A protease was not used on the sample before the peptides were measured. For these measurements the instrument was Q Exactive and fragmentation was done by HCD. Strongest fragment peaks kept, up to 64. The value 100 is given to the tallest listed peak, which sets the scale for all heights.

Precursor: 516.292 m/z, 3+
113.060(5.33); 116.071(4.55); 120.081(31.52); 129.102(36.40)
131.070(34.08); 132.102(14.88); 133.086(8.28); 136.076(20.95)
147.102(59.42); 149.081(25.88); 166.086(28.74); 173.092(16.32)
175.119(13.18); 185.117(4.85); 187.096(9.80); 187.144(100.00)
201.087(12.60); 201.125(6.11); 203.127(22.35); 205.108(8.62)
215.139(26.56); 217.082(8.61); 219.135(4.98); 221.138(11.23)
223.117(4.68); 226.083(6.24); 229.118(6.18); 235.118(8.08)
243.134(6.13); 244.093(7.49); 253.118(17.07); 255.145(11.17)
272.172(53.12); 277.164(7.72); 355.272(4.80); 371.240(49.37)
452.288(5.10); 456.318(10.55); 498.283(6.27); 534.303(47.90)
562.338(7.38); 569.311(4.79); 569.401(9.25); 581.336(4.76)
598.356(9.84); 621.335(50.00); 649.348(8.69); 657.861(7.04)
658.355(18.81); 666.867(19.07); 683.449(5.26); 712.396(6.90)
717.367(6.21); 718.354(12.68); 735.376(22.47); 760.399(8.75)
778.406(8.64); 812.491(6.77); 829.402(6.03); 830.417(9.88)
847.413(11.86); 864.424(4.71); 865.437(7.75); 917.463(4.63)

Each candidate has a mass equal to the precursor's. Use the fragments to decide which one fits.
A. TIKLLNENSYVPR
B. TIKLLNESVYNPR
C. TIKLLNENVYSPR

Choose A, TIKLLNENSYVPR. Per candidate, the matched b and y ions number 13 for A, 11 for B and 11 for C.

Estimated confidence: very high, 99%
Fragment matches: a_2 (187.144); y_2 (272.172); y_5 (621.335); y_3 (371.240); y_4 (534.303); b_2 (215.139); y_6 (735.376); immonium Y (136.076); y_11²⁺ (666.867); y_11-NH3²⁺ (658.355); y_1 (175.119); y_6-NH3 (718.354); y_2-NH3 (255.145); b_4 (456.318); b_5 (569.401); int NE (244.093); y_11-H2O²⁺ (657.861); b_7 (812.491); b_9-H2O²⁺ (498.283); int NE-H2O (226.083); y_6-H2O (717.367); b_6 (683.449); int IKL (355.272); y_7 (864.424)